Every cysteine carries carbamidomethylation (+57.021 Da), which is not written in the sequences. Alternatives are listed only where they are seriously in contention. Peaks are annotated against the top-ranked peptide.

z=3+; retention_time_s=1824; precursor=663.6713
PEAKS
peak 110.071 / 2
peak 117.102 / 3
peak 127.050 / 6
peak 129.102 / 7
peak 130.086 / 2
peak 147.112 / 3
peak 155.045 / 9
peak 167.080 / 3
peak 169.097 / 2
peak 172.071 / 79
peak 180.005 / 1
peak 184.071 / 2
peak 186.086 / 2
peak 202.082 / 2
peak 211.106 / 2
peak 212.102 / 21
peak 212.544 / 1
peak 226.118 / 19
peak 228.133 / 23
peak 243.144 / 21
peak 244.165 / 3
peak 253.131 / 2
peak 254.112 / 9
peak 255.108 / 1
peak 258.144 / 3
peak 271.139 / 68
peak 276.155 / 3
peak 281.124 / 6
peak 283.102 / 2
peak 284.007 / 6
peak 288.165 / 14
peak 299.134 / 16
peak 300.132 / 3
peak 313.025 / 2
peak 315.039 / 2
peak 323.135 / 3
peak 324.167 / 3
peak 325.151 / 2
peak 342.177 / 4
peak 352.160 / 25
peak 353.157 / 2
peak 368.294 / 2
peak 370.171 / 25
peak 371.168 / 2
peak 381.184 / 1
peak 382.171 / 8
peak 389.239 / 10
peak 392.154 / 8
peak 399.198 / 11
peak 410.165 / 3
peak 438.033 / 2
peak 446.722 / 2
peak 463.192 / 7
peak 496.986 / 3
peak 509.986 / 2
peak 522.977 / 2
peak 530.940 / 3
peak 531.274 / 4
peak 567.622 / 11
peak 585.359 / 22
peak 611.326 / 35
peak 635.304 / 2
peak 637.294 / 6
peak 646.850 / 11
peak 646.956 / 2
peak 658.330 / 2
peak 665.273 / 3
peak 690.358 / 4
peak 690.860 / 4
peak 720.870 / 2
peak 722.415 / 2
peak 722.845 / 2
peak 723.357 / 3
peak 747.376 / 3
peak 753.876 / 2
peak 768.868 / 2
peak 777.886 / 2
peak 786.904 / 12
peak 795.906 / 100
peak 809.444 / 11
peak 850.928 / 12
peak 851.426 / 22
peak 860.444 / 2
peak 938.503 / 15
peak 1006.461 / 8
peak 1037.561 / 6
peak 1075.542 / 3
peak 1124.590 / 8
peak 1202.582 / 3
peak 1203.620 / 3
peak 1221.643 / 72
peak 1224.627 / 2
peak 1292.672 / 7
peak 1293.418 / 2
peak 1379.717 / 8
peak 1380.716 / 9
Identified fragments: 147.112 [y_1], 276.155 [y_2], 389.239 [y_3], 585.359 [y_5], 722.415 [y_6], 809.444 [y_7], 1037.561 [y_9], 1124.590 [y_10], 1221.643 [y_11], 611.326 [y_11^2], 1292.672 [y_12], 646.850 [y_12^2], 1379.717 [y_13], 690.358 [y_13^2], 747.376 [y_14^2], 795.906 [y_15^2], 172.071 [b_2], 271.139 [b_3], 399.198 [b_4], 129.102 [y_1-18], 130.086 [y_1-17], 258.144 [y_2-18], 1203.620 [y_11-18], 786.904 [y_15-18^2], 850.928 [y_16-18^2], 851.426 [y_16-17^2], 155.045 [b_2-17], 253.131 [b_3-18], 254.112 [b_3-17], 381.184 [b_4-18], 382.171 [b_4-17], 243.144 [a_3], 169.097 [int. AP], 184.071 [int. NS-18], 202.082 [int. NS], 212.102 [int. PN], 226.118 [int. QP], 228.133 [int. VQ], 281.124 [int. PNS-18], 299.134 [int. PNS], 342.177 [int. NVQ], 370.171 [int. PNSA], 637.294 [int. PSVESH], 110.071 [Imm-H], 690.860 [y_13^2 M+1], 1380.716 [y_13 M+1]
Suggested sequence: GNVQPNSAPSVESHPVLEK
ID confidence: 99%
Alternatives: nothing close
Molecular formula: C85H137N25O30; Theoretical neutral mass: 1987.9963 Da; Precursor error: -2.1 ppm; Intensity explained: 79%; Bond coverage: 15 of 18; From protein: YTH domain-containing family protein 1 (YTHDF1, Q9BYJ9); Residues: 352-370; Precursor neutral mass: 1987.992 Da; Order not fixed by the main ion series: G1-N2, V11-E12, P15-V16

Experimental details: The sample comes from Homo sapiens. Fragmentation was carried out by HCD.